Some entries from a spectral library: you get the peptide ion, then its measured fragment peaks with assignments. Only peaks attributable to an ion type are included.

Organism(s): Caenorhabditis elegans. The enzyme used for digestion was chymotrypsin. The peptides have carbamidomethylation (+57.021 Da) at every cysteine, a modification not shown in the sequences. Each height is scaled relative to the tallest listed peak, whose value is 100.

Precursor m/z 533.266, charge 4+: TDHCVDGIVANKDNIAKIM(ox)
(166.05,38) y1
(215.14,30) y2-CH4SO
(279.14,92) y2
(354.14,28) b3
(407.23,30) y3
(474.76,31) y8++
(478.27,57) y4
(514.17,38) b4
(728.27,27) b6
(785.29,100) b7
(820.42,48) y7
(898.37,35) b8
(1062.56,42) y9
(1133.60,39) y10
(1232.67,41) y11
Confidence: 99%

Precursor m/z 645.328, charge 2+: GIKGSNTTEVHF
(143.12,40) a2
(171.11,9) b2
(186.12,5) int. KG
(237.13,17) int. VH
(281.20,4) b3-H2O
(285.13,14) y2-H2O
(303.15,100) y2
(356.23,8) b4
(402.21,20) y3
(632.30,11) y5
(733.35,7) y6
(847.40,6) y7
(888.44,10) b9
(934.43,10) y8
(959.52,5) a10
(969.50,5) b10-H2O
(973.44,9) y9-H2O
(987.51,14) b10
(991.45,50) y9
(1101.53,7) y10-H2O
(1119.55,49) y10
(1124.57,4) b11
Confidence: 99%